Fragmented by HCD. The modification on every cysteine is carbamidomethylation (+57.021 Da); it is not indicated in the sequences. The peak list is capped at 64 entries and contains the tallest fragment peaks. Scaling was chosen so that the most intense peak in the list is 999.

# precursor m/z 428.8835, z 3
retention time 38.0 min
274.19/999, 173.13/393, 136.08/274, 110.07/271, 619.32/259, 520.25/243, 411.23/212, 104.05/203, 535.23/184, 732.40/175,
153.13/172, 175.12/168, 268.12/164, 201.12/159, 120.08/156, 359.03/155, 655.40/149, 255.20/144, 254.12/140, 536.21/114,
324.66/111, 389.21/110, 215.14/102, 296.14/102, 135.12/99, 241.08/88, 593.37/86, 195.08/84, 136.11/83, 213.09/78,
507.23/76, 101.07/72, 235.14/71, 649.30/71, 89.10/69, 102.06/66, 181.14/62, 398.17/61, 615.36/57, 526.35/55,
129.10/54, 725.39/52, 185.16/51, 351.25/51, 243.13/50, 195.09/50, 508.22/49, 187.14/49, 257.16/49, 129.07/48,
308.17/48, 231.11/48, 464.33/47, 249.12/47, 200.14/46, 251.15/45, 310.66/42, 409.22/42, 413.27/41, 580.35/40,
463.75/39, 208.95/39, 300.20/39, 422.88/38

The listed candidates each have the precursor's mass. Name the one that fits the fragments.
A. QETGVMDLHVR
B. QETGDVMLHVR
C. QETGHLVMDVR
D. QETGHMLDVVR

Option C.

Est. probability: 99%
What each peak is: 274.19 y2, 110.07 imm(H), 619.32 y5, 520.25 y4, 104.05 imm(M), 535.23 b5-H2O, 732.40 y6, 175.12 y1, 268.12 b5-H2O^2+, 536.21 b5-NH3, 324.66 b6-H2O^2+, 389.21 y3, 296.14 internal TGH, 241.08 b2-NH3, 101.07 a1, 649.30 b6-NH3, 102.06 imm(E), 398.17 b4-H2O, 195.09 internal GH, 257.16 y2-NH3, 308.17 internal GHL, 251.15 internal HL, 409.22 internal TGHL, 463.75 y8^2+, 422.88 precursor-H2O^3+